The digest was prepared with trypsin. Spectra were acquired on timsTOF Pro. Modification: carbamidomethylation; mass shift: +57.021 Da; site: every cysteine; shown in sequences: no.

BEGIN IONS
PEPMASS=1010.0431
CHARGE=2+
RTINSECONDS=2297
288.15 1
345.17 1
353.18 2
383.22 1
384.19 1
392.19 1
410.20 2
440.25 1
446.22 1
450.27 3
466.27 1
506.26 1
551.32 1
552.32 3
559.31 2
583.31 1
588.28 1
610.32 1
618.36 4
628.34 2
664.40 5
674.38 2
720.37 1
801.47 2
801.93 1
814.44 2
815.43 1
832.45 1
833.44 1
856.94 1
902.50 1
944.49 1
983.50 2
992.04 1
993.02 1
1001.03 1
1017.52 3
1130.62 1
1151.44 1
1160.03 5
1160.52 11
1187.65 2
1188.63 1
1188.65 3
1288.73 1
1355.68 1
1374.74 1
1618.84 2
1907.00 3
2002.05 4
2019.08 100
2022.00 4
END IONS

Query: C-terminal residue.
Lysine (K)

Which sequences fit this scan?
LSSLGTSSVGLDTHLTFVGK (99%)

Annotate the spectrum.
288.15 b3+ | 383.22 b4-H2O+ | 440.25 b5-H2O+ | 450.27 y4+ | 551.32 y5+ | 559.31 b6+ | 628.34 b7-H2O+ | 664.40 y6+ | 801.47 y7+ | 814.44 b9-H2O+ | 832.45 b9+ | 902.50 y8+ | 944.49 y19-H2O++ | 1001.03 precursor-H2O++ | 1017.52 y9+ | 1130.62 y10+ | 1187.65 y11+ | 1188.65 y11+ M+1 | 1355.68 b14+ | 1618.84 y16+ | 2019.08 precursor+

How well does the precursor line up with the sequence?
Calc. m/z 1010.0415, error +1.6 ppm.

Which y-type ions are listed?
y4, y5, y6, y7, y8, y9, y10, y11 and y16.